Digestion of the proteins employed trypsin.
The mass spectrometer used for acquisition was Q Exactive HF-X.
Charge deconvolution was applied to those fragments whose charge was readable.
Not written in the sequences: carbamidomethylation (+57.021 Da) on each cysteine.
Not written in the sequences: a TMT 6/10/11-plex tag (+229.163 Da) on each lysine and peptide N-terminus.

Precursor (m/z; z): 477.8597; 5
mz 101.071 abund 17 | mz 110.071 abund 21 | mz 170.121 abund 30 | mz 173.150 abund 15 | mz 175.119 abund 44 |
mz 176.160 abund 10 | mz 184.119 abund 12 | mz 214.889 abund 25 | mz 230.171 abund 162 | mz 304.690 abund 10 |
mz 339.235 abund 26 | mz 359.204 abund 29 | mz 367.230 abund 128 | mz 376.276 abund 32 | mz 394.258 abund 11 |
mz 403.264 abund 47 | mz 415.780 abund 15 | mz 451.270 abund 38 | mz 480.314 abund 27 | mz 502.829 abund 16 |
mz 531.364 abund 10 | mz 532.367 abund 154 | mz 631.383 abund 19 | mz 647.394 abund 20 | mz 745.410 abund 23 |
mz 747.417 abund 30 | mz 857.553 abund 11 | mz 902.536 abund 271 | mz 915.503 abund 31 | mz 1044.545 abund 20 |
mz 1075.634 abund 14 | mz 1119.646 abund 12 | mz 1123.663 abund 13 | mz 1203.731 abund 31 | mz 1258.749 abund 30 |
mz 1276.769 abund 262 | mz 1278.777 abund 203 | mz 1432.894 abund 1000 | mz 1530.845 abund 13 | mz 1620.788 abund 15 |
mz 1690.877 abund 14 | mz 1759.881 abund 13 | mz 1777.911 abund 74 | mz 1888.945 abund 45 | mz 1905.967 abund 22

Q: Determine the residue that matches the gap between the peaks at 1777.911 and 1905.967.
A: Peak-to-peak difference 128.056; matches glutamine (Q), residue mass 128.059.

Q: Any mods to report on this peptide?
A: Negative.

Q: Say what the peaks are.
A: 175.119 y1 +R | 359.204 y3 +PS | 915.503 y8 | 1044.545 y9 +E | 1530.845 y11 +KE | 1690.877 y12 +C | 1777.911 y13 +S | 1905.967 y14 +Q | 367.230 b1 +H | 184.119 b1++ | 480.314 b2 +I | 304.690 b3++ +Q | 1888.945 y14-NH3 | 339.235 a1 | 101.071 immonium Q | 110.071 immonium H | 230.171 whole tag

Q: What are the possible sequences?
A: HIQSCKEESALREPSR 99%

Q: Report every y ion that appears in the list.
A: y1, y3, y8, y9, y11, y12, y13 and y14.